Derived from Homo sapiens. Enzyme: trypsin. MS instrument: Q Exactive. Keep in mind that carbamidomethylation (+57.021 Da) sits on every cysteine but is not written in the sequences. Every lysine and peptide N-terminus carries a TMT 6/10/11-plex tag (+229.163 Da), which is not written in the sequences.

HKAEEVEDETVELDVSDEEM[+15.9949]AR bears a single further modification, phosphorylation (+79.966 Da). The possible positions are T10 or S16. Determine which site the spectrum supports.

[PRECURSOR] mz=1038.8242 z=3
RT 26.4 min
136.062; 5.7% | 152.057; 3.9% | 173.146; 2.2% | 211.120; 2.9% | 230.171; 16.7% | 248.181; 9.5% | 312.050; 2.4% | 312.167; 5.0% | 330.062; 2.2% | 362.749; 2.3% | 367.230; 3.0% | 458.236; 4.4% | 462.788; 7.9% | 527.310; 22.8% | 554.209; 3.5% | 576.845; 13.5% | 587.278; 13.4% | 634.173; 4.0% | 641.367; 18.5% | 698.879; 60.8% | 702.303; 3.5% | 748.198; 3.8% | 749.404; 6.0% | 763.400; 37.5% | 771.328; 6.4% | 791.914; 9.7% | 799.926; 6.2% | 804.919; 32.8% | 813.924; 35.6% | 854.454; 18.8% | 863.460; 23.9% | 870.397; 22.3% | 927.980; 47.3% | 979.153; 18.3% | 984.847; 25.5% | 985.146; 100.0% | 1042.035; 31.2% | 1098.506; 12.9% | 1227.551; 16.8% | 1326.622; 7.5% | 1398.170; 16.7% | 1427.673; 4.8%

It is S16, and not T10, that fits b10^2 at 813.924, b12^2 at 927.980 and b14^2 at 1042.035. The modification lies on S16, hence HKAEEVEDETVELDVS[+79.9663]DEEM[+15.9949]AR.

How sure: 99%
Marked peaks: 230.171: intact tag | 362.749: b2^2 | 367.230: b1 | 458.236: y4-CH4SO | 462.788: b4^2 | 527.310: b5^2 | 576.845: b6^2 | 587.278: y5-CH4SO | 641.367: b7^2 | 698.879: b8^2 | 702.303: y6-CH4SO | 763.400: b9^2 | 804.919: b10-H2O^2 | 813.924: b10^2 | 854.454: b11-H2O^2 | 863.460: b11^2 | 927.980: b12^2 | 1042.035: b14^2